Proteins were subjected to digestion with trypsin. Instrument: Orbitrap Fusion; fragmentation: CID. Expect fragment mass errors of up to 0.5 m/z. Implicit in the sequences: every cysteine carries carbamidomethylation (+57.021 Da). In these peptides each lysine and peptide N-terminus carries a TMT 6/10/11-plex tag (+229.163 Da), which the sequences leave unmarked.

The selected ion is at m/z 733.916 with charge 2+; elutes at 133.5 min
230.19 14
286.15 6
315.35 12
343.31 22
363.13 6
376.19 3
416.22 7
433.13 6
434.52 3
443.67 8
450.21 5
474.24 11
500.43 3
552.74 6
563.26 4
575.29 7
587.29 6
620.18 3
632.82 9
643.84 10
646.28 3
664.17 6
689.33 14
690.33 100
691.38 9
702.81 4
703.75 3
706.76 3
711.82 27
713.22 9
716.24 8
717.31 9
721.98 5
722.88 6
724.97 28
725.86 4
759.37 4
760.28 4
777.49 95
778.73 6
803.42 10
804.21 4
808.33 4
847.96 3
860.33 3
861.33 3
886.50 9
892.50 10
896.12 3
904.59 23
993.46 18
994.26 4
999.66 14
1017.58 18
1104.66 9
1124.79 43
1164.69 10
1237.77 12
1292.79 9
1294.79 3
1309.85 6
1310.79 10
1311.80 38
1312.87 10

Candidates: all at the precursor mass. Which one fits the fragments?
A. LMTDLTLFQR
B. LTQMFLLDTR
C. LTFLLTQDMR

Answer: A

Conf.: 99%
Labelled peaks: {"286.15": "y2-NH3", "315.35": "a1", "343.31": "b1", "433.13": "y3-NH3", "450.21": "y3", "474.24": "b2", "563.26": "y4", "575.29": "b3", "646.28": "y5-H2O", "690.33": "b4", "691.38": "b4+i", "724.97": "prec-H2O(2+)", "759.37": "y6-H2O", "777.49": "y6", "803.42": "b5", "886.50": "b6-H2O", "892.50": "y7", "904.59": "b6", "993.46": "y8", "994.26": "y8+i", "999.66": "b7-H2O", "1017.58": "b7", "1124.79": "y9", "1164.69": "b8", "1292.79": "b9"}